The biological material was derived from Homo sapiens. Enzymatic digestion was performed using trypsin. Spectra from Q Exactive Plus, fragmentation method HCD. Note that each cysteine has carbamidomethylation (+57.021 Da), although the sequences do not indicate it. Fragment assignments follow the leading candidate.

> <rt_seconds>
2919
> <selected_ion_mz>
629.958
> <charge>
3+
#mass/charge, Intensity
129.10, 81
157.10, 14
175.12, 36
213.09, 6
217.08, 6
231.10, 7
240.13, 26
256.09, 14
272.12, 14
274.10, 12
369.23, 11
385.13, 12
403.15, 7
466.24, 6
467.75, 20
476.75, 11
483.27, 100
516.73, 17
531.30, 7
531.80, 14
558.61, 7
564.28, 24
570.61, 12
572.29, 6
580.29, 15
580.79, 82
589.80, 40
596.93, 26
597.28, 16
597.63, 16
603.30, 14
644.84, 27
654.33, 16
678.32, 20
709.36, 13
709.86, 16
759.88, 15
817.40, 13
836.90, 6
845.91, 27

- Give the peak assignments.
  - 483.27: y4
- 580.79: y10-H3PO4²⁺
- 129.10: a2
- 175.12: y1
- 845.91: y15-H3PO4²⁺
- 644.84: y11-H3PO4²⁺
- 596.93: y15³⁺
- 467.75: y8-H3PO4²⁺
- 516.73: y8²⁺
- 759.88: y13-H3PO4²⁺
- 157.10: b2
- 272.12: b3
- 256.09: internal-GDT-H2O
- 817.40: y14-H3PO4²⁺
- 274.10: internal-GDT
- 231.10: internal-TE
- 403.15: internal-GDTE
- 466.24: y4-NH3
- 213.09: internal-TE-H2O
- 217.08: internal-DT

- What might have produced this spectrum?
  {"VGDTEKPEPERS[+79.9663]PPNR": "99%"}